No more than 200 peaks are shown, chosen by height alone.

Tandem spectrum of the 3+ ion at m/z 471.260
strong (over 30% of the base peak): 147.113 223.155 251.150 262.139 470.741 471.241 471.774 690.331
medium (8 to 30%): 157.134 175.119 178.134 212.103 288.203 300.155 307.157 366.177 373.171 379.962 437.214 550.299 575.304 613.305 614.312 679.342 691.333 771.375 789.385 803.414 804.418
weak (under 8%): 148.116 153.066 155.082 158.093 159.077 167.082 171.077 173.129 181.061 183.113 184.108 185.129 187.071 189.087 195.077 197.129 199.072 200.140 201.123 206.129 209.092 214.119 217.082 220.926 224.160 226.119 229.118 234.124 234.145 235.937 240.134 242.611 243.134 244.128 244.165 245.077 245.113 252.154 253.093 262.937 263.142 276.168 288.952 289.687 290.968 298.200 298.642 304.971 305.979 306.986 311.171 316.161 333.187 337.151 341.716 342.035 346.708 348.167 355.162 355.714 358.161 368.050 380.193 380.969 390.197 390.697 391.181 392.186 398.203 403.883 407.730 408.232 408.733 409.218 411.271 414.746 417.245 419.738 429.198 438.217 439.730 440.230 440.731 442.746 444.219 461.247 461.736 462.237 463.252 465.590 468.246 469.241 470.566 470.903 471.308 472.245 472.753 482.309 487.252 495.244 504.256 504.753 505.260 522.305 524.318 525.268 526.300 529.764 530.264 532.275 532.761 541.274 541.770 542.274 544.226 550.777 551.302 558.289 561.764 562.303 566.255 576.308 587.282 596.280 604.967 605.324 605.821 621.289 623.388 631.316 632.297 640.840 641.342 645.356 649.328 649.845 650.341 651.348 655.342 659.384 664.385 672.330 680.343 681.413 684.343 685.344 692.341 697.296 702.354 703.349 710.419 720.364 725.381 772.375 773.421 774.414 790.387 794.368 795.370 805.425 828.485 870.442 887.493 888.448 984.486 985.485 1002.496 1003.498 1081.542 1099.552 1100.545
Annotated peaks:
- y1+ +R, 175.12
- y3+ +AS, 333.19
- y4+ +Q, 461.25
- y6+ +S(-h2o)T, 631.32
- y6++, 316.16
- y7+ +A, 702.35
- y8+ +S, 789.39
- y9+ +V, 888.45
- y10+ +N, 1002.50
- y11+ +P, 1099.55
- y13++ +AK, 649.85
- b2+ +IA, 185.13
- b5+ +KPN, 524.32
- b6+ +V, 623.39
- b7+ +S, 710.42
- b7++, 355.71
- y1-NH3+, 158.09
- y4-NH3+, 444.22
- y6-H2O+, 613.31
- y6-H2O++, 307.16
- y7-H2O+, 684.34
- y8-H2O+, 771.38
- y9-H2O+, 870.44
- y10-H2O+, 984.49
- y11-H2O+, 1081.54
- y11-H2O++, 541.27
- y12-H2O++, 605.32
- y13-H2O++, 640.84
- b4-NH3++, 197.13
- b7-H2O++, 346.71
- a2+, 157.13
- PNV internal, 311.17
- PNVS internal, 398.20
- PNVSA internal, 469.24
- y11-H2O++ M+1, 541.77
- y11-H2O++ M+2, 542.27
- y12-H2O++ M+1, 605.82
- y6-H2O+ M+1, 614.31
- y13-H2O++ M+1, 641.34
- y13++ M+1, 650.34
- y7-H2O+ M+1, 685.34
- y8-H2O+ M+1, 772.38
- y8+ M+1, 790.39
- y10-H2O+ M+1, 985.49
- y10+ M+1, 1003.50
Proposed peptides:
1. IAKPNVSAS(-h2o)TQASR (0.60)
2. IAKPNVS(-h2o)ASTQASR (0.20)
3. IAKPNVSAST(-h2o)QASR (0.05)
The site of the modification is ambiguous.
Source protein: Serine-protein kinase ATM (ATM, Q13315)
Residues: 77-90

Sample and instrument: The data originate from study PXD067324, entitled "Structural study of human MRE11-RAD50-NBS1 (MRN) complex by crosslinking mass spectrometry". Species sampled: Homo sapiens. Experimental condition: material: purified recombinant MRN complex with ATM and DNA; strain: Expi293F (expression host); treatment: BS3 crosslinking with 80 bp dsDNA, ATP and ATM; extract: in-gel trypsin digest. The proteins had been digested by trypsin. Which instrument? Orbitrap Exploris 480. The peak lists were processed by MaxQuant, which moves fragments of known charge to their 1+ m/z.